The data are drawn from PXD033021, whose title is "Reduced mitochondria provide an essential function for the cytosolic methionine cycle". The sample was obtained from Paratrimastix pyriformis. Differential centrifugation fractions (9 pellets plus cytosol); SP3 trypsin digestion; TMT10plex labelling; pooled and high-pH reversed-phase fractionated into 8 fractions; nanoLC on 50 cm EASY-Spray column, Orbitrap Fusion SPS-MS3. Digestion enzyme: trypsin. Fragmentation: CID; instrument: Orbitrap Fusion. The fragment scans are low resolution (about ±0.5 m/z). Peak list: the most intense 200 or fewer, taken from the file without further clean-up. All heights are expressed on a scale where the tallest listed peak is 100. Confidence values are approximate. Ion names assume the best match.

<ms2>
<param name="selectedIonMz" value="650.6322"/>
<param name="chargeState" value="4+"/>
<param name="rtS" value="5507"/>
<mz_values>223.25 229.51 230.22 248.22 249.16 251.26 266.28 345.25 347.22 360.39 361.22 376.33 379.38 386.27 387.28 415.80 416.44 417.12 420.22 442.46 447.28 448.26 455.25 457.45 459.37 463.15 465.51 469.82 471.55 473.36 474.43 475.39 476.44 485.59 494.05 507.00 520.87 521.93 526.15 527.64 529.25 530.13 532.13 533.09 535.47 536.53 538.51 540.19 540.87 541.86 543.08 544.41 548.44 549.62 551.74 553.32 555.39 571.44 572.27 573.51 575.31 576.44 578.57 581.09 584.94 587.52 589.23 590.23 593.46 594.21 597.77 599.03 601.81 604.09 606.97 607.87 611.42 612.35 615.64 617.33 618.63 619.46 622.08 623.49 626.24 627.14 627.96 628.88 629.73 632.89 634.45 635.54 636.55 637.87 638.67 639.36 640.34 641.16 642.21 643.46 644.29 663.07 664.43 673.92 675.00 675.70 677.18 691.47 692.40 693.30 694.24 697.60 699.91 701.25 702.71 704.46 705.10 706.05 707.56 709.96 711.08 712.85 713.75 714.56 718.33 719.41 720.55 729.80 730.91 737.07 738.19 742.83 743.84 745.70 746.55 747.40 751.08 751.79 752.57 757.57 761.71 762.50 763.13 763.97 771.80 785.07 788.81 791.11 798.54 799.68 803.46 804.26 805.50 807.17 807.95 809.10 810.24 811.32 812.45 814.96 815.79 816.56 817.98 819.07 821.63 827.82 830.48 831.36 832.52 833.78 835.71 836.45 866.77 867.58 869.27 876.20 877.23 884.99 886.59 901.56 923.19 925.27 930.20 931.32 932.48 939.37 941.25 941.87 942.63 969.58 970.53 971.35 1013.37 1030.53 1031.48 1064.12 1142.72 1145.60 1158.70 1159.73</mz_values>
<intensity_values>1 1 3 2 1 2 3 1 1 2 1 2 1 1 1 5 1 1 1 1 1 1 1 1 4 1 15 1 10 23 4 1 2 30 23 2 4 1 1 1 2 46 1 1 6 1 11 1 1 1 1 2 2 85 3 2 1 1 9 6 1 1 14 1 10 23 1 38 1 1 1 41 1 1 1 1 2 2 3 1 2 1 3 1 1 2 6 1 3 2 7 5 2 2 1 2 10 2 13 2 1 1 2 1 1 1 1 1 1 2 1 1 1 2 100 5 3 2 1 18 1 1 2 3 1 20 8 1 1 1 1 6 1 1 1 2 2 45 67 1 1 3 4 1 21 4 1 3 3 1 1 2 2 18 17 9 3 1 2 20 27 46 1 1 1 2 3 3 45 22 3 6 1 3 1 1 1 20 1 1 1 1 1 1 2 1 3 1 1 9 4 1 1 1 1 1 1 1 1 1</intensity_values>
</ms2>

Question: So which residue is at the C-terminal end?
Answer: K, lysine.

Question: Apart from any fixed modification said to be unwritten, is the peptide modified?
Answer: Yes, the following: a TMT 6/10/11-plex tag on the N-terminus, a TMT 6/10/11-plex tag on K14 and a TMT 6/10/11-plex tag on K16.

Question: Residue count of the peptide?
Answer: Number of residues: 16.

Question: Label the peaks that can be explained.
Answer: 702.71 = y8²⁺, 549.62 = b7²⁺, 530.13 = y5²⁺, 832.52 = b5, 751.79 = y9²⁺, 599.03 = b8²⁺, 590.23 = y11³⁺, 485.59 = b6²⁺, 815.79 = y10²⁺, 473.36 = y2, 587.52 = y6²⁺, 771.80 = b11²⁺, 884.99 = y11²⁺, 719.41 = b4, 709.96 = b14³⁺, 807.17 = y10-H2O²⁺, 465.51 = y4²⁺, 640.34 = b9-H2O²⁺, 572.27 = b3, 969.58 = b6, 720.55 = b4 13C, 474.43 = y2 13C, 970.53 = b6 13C, 459.37 = b2, 941.25 = y12²⁺, 830.48 = y3, 376.33 = y1

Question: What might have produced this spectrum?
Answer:
#1 [+229.1629]-TQIFLHQVTEDEVK[+229.1629]PK[+229.1629] (0.99)

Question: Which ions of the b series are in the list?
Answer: b2, b3, b4, b5, b6, b7, b8, b11 and b14.